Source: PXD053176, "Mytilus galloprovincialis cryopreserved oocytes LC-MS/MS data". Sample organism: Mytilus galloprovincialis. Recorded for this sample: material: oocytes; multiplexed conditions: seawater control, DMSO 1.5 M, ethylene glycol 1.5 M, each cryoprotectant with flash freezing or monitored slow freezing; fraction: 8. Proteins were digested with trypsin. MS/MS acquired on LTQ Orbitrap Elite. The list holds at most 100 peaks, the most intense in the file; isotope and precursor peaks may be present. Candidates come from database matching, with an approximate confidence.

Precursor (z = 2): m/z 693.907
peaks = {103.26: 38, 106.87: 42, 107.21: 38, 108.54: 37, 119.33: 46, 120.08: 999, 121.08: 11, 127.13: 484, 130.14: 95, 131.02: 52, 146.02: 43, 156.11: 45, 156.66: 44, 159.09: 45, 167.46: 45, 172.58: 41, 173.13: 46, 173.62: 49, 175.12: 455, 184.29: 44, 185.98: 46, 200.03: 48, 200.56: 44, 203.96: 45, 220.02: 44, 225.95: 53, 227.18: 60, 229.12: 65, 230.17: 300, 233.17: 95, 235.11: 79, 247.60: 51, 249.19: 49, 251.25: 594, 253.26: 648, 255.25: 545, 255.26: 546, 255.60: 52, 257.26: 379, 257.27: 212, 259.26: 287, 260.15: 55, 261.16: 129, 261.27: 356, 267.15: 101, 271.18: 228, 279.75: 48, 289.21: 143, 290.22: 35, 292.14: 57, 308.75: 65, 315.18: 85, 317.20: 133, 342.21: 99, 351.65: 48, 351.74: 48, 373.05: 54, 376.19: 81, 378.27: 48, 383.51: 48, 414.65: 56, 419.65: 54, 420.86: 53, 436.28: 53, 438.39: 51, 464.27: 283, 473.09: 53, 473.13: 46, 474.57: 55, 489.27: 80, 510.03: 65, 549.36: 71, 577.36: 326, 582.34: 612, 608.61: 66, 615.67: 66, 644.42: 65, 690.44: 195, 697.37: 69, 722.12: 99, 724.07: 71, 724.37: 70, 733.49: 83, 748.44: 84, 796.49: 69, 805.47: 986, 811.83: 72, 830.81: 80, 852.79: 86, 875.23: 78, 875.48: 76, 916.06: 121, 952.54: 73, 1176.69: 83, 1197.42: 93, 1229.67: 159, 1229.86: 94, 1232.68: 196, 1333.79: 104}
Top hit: [TMT6plex]-SFLLDFFLR
How sure: confident
PTMs: a TMT 6/10/11-plex tag on the N-terminus
Formula: C66[13C]4H104N13[15N]O15
Calculated monoisotopic mass: 1385.7910 Da
Explained intensity: 42%
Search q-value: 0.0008
Measured neutral mass: 1385.799 Da
Residues the ladder does not order: F7-L8
Ion assignments:
120.08 → imm. F
805.47 → b5
582.34 → y4
127.13 → reporter ion
175.12 → y1
577.36 → b3
230.17 → cleaved tag
464.27 → b2
271.18 → y2-NH3
690.44 → b4
289.21 → a1
317.20 → b1
342.21 → int. LLD
130.14 → reporter ion
376.19 → int. LDF
489.27 → int. FLLD
952.54 → b6
549.36 → a3
697.37 → y5
436.28 → a2
121.08 → imm. F M+1